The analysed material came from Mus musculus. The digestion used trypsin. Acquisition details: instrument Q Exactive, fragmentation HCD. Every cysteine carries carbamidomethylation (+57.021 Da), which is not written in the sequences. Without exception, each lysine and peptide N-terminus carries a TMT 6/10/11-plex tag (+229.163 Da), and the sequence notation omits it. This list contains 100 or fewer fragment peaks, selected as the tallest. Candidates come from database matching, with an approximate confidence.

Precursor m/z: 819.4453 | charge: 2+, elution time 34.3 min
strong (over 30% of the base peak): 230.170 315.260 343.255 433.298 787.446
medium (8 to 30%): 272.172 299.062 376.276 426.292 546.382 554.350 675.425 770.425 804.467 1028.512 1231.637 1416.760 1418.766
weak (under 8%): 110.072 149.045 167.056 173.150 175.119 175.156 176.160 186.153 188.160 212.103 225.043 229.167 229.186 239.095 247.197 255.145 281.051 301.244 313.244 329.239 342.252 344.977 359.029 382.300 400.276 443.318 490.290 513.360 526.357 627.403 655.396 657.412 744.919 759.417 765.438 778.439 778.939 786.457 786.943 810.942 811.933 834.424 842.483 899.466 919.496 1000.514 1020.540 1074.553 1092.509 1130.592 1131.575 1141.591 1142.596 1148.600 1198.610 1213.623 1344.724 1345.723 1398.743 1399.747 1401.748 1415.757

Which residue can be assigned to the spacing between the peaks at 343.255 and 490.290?
The interval measures 147.035 and matches methionine (M) with oxidation, residue mass 147.035.

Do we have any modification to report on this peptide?
Yes - oxidation on M2.

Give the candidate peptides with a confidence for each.
- IM(+15.99)QTDEEIGK 99%

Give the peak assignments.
[(376.276, "y1"), (433.298, "y2"), (546.382, "y3"), (675.425, "y4"), (804.467, "y5"), (919.496, "y6"), (1020.540, "y7"), (1148.600, "y8"), (343.255, "b1"), (490.290, "b2"), (834.424, "b5"), (1092.509, "b7"), (657.412, "y4-H2O"), (786.457, "y5-H2O"), (787.446, "y5-NH3"), (1130.592, "y8-H2O"), (1131.575, "y8-NH3"), (1231.637, "y9-CH4SO"), (426.292, "b2-CH4SO"), (554.350, "b3-CH4SO"), (655.396, "b4-CH4SO"), (770.425, "b5-CH4SO"), (899.466, "b6-CH4SO"), (1028.512, "b7-CH4SO"), (1141.591, "b8-CH4SO"), (1198.610, "b9-CH4SO"), (315.260, "a1"), (230.170, "tag ion"), (1142.596, "b8-CH4SO M+1")]

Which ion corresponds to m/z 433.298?
The peak at m/z 433.298 belongs to y2, i.e. the last 2 residues (GK), charge 1+.

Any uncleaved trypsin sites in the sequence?
No missed sites.